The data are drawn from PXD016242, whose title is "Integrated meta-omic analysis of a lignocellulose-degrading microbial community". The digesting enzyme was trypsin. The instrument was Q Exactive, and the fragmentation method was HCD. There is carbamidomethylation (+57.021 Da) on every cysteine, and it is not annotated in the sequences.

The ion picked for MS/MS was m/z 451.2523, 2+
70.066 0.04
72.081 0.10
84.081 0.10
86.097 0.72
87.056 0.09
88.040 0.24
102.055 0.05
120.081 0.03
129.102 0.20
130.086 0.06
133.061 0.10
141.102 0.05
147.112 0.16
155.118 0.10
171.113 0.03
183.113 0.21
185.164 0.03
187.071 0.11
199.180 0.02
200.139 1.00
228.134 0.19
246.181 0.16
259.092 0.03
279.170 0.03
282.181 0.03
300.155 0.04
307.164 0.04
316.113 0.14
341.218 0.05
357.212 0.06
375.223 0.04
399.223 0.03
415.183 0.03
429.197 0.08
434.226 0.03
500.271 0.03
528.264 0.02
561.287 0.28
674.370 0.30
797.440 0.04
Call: NLLGEEVK
Conf.: near certain, 99%
Calculated mass: 900.4916 Da
Mass error: -1.8 ppm
Matched intensity: 79%
Bonds covered: 5 of 7
Protein match: Glutamyl-tRNA(Gln) amidotransferase subunit A (gatA, B5Y6V0)
Observed mass: 900.490 Da
Order taken from the database: N1-L2, G4-E5
Peak labels:
- 72.081: imm. V
- 84.081: imm. K-17
- 86.097: imm. L/I
- 87.056: a1
- 102.055: imm. E
- 129.102: y1-18
- 130.086: y1-17
- 147.112: y1
- 171.113: int LG
- 187.071: int GE
- 200.139: a2
- 228.134: b2
- 246.181: y2
- 259.092: int EE
- 300.155: int LGE
- 316.113: int GEE
- 341.218: b3
- 357.212: y3-18
- 375.223: y3
- 415.183: int GEEV
- 429.197: int LGEE
- 561.287: y5
- 674.370: y6